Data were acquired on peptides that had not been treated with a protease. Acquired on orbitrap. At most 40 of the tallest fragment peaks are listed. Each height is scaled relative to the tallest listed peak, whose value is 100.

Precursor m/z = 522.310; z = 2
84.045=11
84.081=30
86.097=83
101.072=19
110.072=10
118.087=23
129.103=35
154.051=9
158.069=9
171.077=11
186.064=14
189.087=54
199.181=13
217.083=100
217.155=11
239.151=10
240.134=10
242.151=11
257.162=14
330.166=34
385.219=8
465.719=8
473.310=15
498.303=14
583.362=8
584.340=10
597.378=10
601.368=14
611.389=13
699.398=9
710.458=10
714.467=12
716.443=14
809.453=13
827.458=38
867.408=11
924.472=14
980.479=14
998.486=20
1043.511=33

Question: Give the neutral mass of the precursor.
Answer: From (m/z − 1.00728) × 2 we get 1042.605 Da.

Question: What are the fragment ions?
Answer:
mz,ion
118.087,y1
217.155,y2
473.310,y4
601.368,y5
217.083,b2
330.166,b3
827.458,b7
584.340,y5-NH3
809.453,b7-H2O
189.087,a2
242.151,internal-IQ
257.162,internal-QK
385.219,internal-QKQ
498.303,internal-IQKQ
84.045,immonium E-H2O
84.081,immonium K-NH3
86.097,immonium L/I
101.072,immonium Q

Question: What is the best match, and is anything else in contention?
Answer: SEIIQKQVV
Posterior probability: 99%

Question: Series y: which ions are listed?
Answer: y1, y2, y4 and y5.

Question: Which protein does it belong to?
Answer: Nucleosome-remodeling factor subunit BPTF (BPTF, Q12830), residues 2659 to 2667.

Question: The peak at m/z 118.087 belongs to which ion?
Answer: The ion y1 accounts for m/z 118.087: the last residue (V), charge 1+.

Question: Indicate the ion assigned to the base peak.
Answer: m/z 217.083 corresponds to b2, i.e. the first 2 residues (SE), charge 1+.